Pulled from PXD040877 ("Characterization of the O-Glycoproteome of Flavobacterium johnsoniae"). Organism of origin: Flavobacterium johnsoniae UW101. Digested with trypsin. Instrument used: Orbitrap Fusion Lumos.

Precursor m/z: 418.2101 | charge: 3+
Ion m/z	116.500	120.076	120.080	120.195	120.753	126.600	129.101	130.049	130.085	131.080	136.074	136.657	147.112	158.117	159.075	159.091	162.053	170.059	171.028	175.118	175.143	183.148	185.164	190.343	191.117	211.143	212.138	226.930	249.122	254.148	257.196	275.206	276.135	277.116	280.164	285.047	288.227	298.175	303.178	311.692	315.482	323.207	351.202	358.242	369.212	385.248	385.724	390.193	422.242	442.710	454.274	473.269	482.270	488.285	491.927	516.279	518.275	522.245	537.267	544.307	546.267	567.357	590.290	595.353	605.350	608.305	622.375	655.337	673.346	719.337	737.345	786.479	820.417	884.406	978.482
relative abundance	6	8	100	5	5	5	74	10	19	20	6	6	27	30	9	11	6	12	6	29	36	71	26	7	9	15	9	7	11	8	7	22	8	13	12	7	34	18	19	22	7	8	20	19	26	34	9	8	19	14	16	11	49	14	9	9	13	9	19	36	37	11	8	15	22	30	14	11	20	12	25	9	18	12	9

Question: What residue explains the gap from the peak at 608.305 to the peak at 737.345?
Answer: Measured gap 129.040 versus residue mass 129.043: a match to glutamate (E).

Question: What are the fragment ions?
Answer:
147.112	y1 +K
275.206	y2 +K
422.242	y3 +M(+15.99)
537.267	y4 +D
608.305	y5 +A
737.345	y6 +E
884.406	y7 +F
442.710	y7++
211.143	b2 +PI
298.175	b3 +S
369.212	b4 +A
516.279	b5 +F
129.101	y1-H2O
130.085	y1-NH3
257.196	y2-H2O
358.242	y3-CH4SO
473.269	y4-CH4SO
544.307	y5-CH4SO
590.290	y5-H2O
673.346	y6-CH4SO
719.337	y6-H2O
820.417	y7-CH4SO
978.482	y9-CH4SO
280.164	b3-H2O
351.202	b4-H2O
183.148	a2
488.285	a5
120.080	imm(F)

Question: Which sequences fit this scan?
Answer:
1) PISAFEADM(+15.99)KK, 0.99